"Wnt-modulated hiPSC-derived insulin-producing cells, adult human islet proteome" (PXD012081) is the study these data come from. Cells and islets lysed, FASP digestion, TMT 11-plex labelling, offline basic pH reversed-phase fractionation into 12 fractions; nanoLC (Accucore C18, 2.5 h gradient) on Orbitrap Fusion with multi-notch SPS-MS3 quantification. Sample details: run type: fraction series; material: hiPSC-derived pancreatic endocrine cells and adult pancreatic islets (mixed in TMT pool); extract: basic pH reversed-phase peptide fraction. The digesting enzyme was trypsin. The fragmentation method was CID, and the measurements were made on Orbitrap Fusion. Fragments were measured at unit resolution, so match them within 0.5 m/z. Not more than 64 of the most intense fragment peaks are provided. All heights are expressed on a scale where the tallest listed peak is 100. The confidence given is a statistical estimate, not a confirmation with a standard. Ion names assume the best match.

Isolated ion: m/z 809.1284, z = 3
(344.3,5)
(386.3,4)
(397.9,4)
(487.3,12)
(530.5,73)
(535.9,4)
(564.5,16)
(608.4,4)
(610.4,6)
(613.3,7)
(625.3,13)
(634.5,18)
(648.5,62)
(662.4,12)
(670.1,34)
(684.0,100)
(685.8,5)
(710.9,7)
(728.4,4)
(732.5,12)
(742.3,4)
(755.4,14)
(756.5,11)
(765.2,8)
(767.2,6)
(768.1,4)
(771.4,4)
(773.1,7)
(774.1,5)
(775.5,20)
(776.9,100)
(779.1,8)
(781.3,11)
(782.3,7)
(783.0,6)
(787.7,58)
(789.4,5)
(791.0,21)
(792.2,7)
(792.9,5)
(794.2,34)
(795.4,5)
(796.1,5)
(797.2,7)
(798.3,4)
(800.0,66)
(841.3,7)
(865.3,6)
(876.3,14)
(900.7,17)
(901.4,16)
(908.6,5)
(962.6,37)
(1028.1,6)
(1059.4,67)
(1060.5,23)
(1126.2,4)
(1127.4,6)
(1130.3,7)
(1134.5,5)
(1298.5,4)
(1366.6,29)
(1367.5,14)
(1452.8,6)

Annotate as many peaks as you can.
b8^2 (487.3), y11^2 (530.5), b10^2 (564.5), b4 (625.3), b12^2 (648.5), b13^2 (684.0), b14^2 (732.5), y17^2 (775.5), b15^2 (781.3), y8 (794.2), y9 (865.3), b7 (876.3), y20^2 (900.7), b18^2 (908.6), y10 (962.6), b21^2 (1028.1), y11 (1059.4), y11+i (1060.5), b23^2 (1126.2), b10 (1127.4), y12 (1130.3), y14 (1298.5), b13 (1366.6), b13+i (1367.5), y16 (1452.8)

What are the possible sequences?
[+229.1629]-RPAAPPGPPGPAAPPAPSPAAPVR
How sure: high, 99%
Other candidates: none close

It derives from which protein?
Zinc finger protein ZFPM1 (ZFPM1, Q8IX07), residues 716 to 739.

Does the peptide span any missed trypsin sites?
Missed cleavages: none.